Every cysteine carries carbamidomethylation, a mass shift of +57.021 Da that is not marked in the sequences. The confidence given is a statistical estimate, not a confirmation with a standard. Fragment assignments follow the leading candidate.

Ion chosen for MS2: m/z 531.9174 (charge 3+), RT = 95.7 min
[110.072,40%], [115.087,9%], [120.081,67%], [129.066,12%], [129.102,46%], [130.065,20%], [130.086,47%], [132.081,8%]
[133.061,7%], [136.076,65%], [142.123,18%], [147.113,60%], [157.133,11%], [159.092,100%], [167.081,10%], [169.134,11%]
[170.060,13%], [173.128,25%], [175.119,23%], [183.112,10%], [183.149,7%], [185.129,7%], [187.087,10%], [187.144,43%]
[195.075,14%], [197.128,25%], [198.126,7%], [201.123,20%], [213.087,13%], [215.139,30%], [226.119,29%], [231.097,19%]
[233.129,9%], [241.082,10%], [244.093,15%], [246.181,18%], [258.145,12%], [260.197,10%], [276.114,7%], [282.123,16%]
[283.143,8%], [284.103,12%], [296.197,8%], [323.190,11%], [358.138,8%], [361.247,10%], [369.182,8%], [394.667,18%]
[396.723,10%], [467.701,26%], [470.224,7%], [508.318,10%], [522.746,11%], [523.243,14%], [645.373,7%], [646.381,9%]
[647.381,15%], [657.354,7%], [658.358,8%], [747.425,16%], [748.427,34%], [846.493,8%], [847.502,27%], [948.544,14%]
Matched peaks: {"147.113": "y1 +K", "246.181": "y2 +V", "173.128": "y3 2+ +V", "508.318": "y4 +Y", "645.373": "y5 +H", "323.190": "y5 2+", "396.723": "y6 2+ +F", "129.102": "y1-H2O", "130.086": "y1-NH3", "241.082": "b2-H2O", "231.097": "a2", "244.093": "internal GAD", "358.138": "internal NGAD", "110.072": "Imm-H", "120.081": "Imm-F", "136.076": "Imm-Y", "159.092": "Imm-W"}
Suggested sequence: EEWNGADFHYVVK [very high, 99%]
Mods: none
Molecular formula: C74H100N18O22
Share of listed intensity explained: 46%
Cleavages seen: 6 of 12
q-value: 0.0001
Protein: Neuroglian (sax-7, Q53U87)
Position in protein: 779-791
Species: Caenorhabditis elegans
Order not shown by the fragments: E1-D7

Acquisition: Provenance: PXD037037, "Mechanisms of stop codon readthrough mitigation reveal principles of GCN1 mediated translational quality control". Organisms in this study: Caenorhabditis elegans and Homo sapiens. Enzyme: trypsin. Instrument: Q Exactive HF, HCD.